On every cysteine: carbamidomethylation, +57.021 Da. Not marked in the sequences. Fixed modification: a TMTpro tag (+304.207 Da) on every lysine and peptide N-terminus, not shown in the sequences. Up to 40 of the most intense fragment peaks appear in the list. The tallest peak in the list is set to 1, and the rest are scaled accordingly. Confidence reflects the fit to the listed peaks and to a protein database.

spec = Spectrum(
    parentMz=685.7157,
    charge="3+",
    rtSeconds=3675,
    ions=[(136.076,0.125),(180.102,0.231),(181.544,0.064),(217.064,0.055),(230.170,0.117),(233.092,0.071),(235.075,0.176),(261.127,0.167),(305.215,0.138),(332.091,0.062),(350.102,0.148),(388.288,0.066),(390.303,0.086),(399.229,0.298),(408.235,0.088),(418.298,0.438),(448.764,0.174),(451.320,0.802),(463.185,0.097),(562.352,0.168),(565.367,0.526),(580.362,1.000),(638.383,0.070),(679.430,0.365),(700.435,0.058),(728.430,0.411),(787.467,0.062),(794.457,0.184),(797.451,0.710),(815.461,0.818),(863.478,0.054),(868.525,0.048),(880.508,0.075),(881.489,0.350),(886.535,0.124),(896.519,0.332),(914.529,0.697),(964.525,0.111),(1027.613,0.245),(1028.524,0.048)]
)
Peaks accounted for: {"imm(Y)": 136.076, "int M[Oxidation]S-H2O": 217.064, "int M[Oxidation]S": 235.075, "int LM[Oxidation]": 261.127, "tag ion": 305.215, "int M[Oxidation]SD-H2O": 332.091, "int M[Oxidation]SD": 350.102, "a1": 390.303, "b1": 418.298, "y1": 451.320, "int LM[Oxidation]SD": 463.185, "y2-H2O": 562.352, "b2": 565.367, "y2": 580.362, "y3": 679.430, "a3": 700.435, "b3": 728.430, "a4": 787.467, "y4": 794.457, "b4-H2O": 797.451, "b4": 815.461, "y5-H2O": 863.478, "y5": 881.489, "a5": 886.535, "b5-H2O": 896.519, "b5": 914.529, "y6-CH4SO": 964.525, "b6": 1027.613, "y6": 1028.524}
Candidates: {"LFYSVLM[Oxidation]SDVEK": 0.99}
Molecular formula: C82[13C]14H153N15[15N]4O27S | Monoisotopic mass: 2054.1255 Da | Precursor mass error: -0.1 ppm | Share of listed intensity explained: 87% | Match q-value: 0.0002 | Protein's organism: Mus musculus | Observed mass: 2054.125 Da | Order not fixed by the main ion series: none

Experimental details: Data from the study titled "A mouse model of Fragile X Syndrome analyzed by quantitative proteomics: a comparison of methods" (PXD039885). The sample was prepared from Mus musculus. Conditions of this sample: material: cerebellum; tmt mix: wild type and Fmr1 knockout. Proteins were subjected to digestion with trypsin. Fragmentation was carried out by HCD, with Orbitrap Eclipse as the instrument.